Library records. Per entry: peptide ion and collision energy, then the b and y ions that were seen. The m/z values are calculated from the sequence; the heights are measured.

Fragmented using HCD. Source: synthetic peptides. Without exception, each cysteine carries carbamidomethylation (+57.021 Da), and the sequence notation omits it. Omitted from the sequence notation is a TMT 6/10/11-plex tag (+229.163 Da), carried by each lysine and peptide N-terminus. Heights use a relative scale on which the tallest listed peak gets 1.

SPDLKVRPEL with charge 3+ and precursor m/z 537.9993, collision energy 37
```
500.316 → 1.00 b5(2+)
542.358 → 0.39 y7(2+)
529.282 → 0.29 b3
648.398 → 0.11 y9(2+)
485.816 → 0.10 y6(2+)
317.202 → 0.09 b1
549.850 → 0.09 b6(2+)
358.197 → 0.08 y3
627.900 → 0.02 b7(2+)
132.102 → 0.01 y1
514.298 → 0.01 y4
613.367 → 0.01 y5
```

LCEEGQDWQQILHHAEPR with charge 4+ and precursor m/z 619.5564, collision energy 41
```
272.172 → 1.00 y2
503.285 → 0.58 b2
632.328 → 0.54 b3
609.310 → 0.46 y5
343.254 → 0.43 b1
746.369 → 0.31 y6
761.370 → 0.28 b4
472.251 → 0.27 y4
859.453 → 0.21 y7
175.119 → 0.16 y1
373.688 → 0.13 y6(2+)
818.392 → 0.13 b5
305.159 → 0.11 y5(2+)
1061.477 → 0.11 b7
972.537 → 0.10 y8
401.214 → 0.07 y3
1100.596 → 0.06 y9
430.230 → 0.05 y7(2+)
707.871 → 0.03 y11(2+)
946.450 → 0.03 b6
486.772 → 0.02 y8(2+)
550.802 → 0.02 y9(2+)
614.831 → 0.02 y10(2+)
765.384 → 0.02 y12(2+)
1228.655 → 0.02 y10
922.445 → 0.01 y15(2+)
```

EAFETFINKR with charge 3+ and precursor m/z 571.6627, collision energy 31
```
504.314 → 1.00 y6(2+)
706.361 → 0.75 b4
677.888 → 0.71 y9(2+)
769.935 → 0.69 b9(2+)
807.409 → 0.51 b5
954.477 → 0.36 b6
175.119 → 0.29 y1
577.318 → 0.29 b3
359.213 → 0.20 b1
642.369 → 0.20 y8(2+)
430.250 → 0.17 b2
646.420 → 0.10 y3
568.835 → 0.09 y7(2+)
380.256 → 0.07 y4(2+)
453.790 → 0.07 y5(2+)
759.504 → 0.07 y4
906.572 → 0.06 y5
1067.561 → 0.06 b7
1136.662 → 0.06 y7
266.692 → 0.04 y2(2+)
323.714 → 0.04 y3(2+)
1007.620 → 0.04 y6
1181.604 → 0.04 b8
```

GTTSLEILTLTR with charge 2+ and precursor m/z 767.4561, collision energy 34
```
818.446 → 1.00 b6
175.119 → 0.62 y1
931.530 → 0.51 b7
716.466 → 0.39 y6
1044.614 → 0.27 b8
1045.625 → 0.22 y9
1146.673 → 0.22 y10
388.239 → 0.21 b2
287.192 → 0.20 b1
689.403 → 0.20 b5
576.319 → 0.17 b4
1145.661 → 0.15 b9
489.287 → 0.14 b3
490.298 → 0.13 y4
1247.721 → 0.13 y11
845.509 → 0.12 y7
1359.793 → 0.11 b11
276.167 → 0.10 y2
603.382 → 0.10 y5
389.251 → 0.08 y3
958.593 → 0.08 y8
573.840 → 0.06 y10(2+)
523.316 → 0.04 y9(2+)
1258.746 → 0.04 b10
```

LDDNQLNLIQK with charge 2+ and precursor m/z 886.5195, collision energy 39
```
573.308 → 1.00 b3
376.276 → 0.79 y1
504.334 → 0.77 y2
1042.537 → 0.76 b7
815.410 → 0.70 b5
458.281 → 0.48 b2
1155.621 → 0.46 b8
928.494 → 0.45 b6
617.418 → 0.38 y3
687.351 → 0.32 b4
343.254 → 0.30 b1
844.545 → 0.26 y5
730.502 → 0.24 y4
957.629 → 0.24 y6
1268.705 → 0.21 b9
1199.731 → 0.17 y8
1396.763 → 0.11 b10
1314.758 → 0.10 y9
```

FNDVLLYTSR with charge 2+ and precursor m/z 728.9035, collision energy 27
```
606.308 → 1.00 b3
851.499 → 0.67 y7
818.461 → 0.33 b5
931.545 → 0.33 b6
```

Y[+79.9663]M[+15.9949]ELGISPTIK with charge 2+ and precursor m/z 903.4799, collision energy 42
```
376.276 → 1.00 y1
687.460 → 0.66 y4
473.200 → 0.45 b1
774.492 → 0.35 y5
489.360 → 0.31 y2
944.598 → 0.11 y7
590.407 → 0.07 y3
749.278 → 0.07 b3
919.383 → 0.06 b5
887.576 → 0.04 y6
1057.682 → 0.04 y8
620.235 → 0.02 b2
862.362 → 0.02 b4
1186.724 → 0.02 y9
1032.467 → 0.01 b6
```

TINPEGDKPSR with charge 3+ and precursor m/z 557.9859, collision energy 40
```
358.734 → 1.00 y4(2+)
331.218 → 0.40 b1
175.119 → 0.35 y1
557.806 → 0.31 y8(2+)
444.302 → 0.30 b2
444.759 → 0.27 y6(2+)
956.489 → 0.19 b7
359.204 → 0.18 y3
614.828 → 0.14 y9(2+)
716.462 → 0.14 y4
657.377 → 0.13 b8(2+)
784.440 → 0.09 b5
1114.605 → 0.09 y8
671.370 → 0.08 y10(2+)
749.419 → 0.08 b10(2+)
888.510 → 0.08 y6
1228.648 → 0.03 y9
416.248 → 0.02 y5(2+)
```

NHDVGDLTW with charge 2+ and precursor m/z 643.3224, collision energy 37
```
434.212 → 1.00 b6(2+)
867.416 → 0.68 b6
596.299 → 0.58 b3
205.097 → 0.19 y1
306.145 → 0.17 y2
481.272 → 0.17 b2
348.187 → 0.15 b4(2+)
376.698 → 0.15 b5(2+)
344.213 → 0.13 b1
695.367 → 0.11 b4
752.389 → 0.08 b5
980.500 → 0.05 b7
490.754 → 0.02 b7(2+)
1081.548 → 0.01 b8
```

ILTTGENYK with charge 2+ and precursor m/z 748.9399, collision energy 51
```
343.254 → 1.00 b1
456.338 → 0.38 b2
376.276 → 0.21 y1
557.386 → 0.11 b3
539.339 → 0.08 y2
653.382 → 0.04 y3
658.434 → 0.04 b4
715.455 → 0.04 b5
844.498 → 0.02 b6
```

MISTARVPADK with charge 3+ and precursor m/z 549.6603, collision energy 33
```
636.353 → 1.00 b10(2+)
659.393 → 0.91 y4
376.276 → 0.82 y1
445.260 → 0.82 b6(2+)
330.200 → 0.45 y4(2+)
643.885 → 0.36 y10(2+)
587.343 → 0.27 y9(2+)
361.211 → 0.18 b1
474.295 → 0.18 b2
491.303 → 0.18 y2
494.794 → 0.18 b7(2+)
562.340 → 0.18 y3
758.461 → 0.18 y5
561.327 → 0.09 b3
662.374 → 0.09 b4
```

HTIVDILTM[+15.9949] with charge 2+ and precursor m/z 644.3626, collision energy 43
```
795.456 → 1.00 b5
166.053 → 0.31 y1
468.277 → 0.28 b2
267.101 → 0.26 y2
398.232 → 0.22 b5(2+)
581.361 → 0.22 b3
367.229 → 0.18 b1
680.429 → 0.11 b4
908.540 → 0.08 b6
340.718 → 0.03 b4(2+)
380.185 → 0.01 y3
1021.624 → 0.01 b7
```

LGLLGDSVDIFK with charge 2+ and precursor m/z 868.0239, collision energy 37
```
513.360 → 1.00 b3
636.428 → 0.90 y3
1099.620 → 0.90 b9
798.492 → 0.86 b6
376.276 → 0.72 y1
400.276 → 0.69 b2
523.344 → 0.69 y2
343.254 → 0.59 b1
937.556 → 0.59 y6
626.444 → 0.48 b4
1109.604 → 0.41 y8
751.455 → 0.38 y4
885.524 → 0.24 b7
1222.688 → 0.24 y9
1392.794 → 0.24 y11
1212.704 → 0.21 b10
683.465 → 0.14 b5
984.593 → 0.14 b8
850.524 → 0.10 y5
1052.583 → 0.10 y7
1359.772 → 0.10 b11
1335.772 → 0.03 y10
```